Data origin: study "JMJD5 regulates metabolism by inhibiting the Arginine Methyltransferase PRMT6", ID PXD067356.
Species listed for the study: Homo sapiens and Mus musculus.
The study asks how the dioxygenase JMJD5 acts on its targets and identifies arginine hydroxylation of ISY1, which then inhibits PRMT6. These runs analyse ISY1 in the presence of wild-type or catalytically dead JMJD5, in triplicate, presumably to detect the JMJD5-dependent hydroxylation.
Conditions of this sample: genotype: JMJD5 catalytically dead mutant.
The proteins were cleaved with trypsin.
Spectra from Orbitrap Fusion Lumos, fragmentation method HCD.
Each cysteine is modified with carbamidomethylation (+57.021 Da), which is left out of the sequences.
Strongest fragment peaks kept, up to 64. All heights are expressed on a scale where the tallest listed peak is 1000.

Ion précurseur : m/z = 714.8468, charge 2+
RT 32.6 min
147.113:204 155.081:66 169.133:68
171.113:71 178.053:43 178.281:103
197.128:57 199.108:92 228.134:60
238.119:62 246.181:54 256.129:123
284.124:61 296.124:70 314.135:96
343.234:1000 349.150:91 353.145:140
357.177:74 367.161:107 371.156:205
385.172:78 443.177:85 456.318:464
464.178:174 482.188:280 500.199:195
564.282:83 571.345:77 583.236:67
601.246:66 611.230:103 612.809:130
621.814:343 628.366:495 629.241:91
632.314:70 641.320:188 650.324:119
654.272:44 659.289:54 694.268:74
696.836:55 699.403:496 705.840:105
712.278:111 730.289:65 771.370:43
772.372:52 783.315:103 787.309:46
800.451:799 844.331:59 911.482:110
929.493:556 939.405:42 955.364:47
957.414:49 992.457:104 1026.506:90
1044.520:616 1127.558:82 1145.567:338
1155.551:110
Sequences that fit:
#1 (+42.01)-SGPTDETAGDLPVK (confident)
PTMs: acetylation on the N-terminus | Calculated mass: 1427.6780 Da | Error: +0.7 ppm | Explained intensity: 85% | Stretches of unproven order: none
Interpreted peaks:
147.113	y1
246.181	y2
343.234	y3
456.318	y4
571.345	y5
628.366	y6
699.403	y7
800.451	y8
929.493	y9
1044.520	y10
1145.567	y11
621.814	y12²⁺
650.324	y13²⁺
284.124	b3
385.172	b4
500.199	b5
629.241	b6
730.289	b7
911.482	y9-H2O
1026.506	y10-H2O
1127.558	y11-H2O
564.282	y11-H2O²⁺
612.809	y12-H2O²⁺
641.320	y13-H2O²⁺
367.161	b4-H2O
482.188	b5-H2O
611.230	b6-H2O
712.278	b7-H2O
783.315	b8-H2O
955.364	b10-H2O
256.129	a3
357.177	a4
601.246	a6
705.840	parent-H2O²⁺
155.081	int GP
169.133	int PV-CO
171.113	int PT-CO
197.128	int PV
199.108	int PT
296.124	int PTD-H2O
314.135	int PTD
371.156	int GPTD
443.177	int PTDE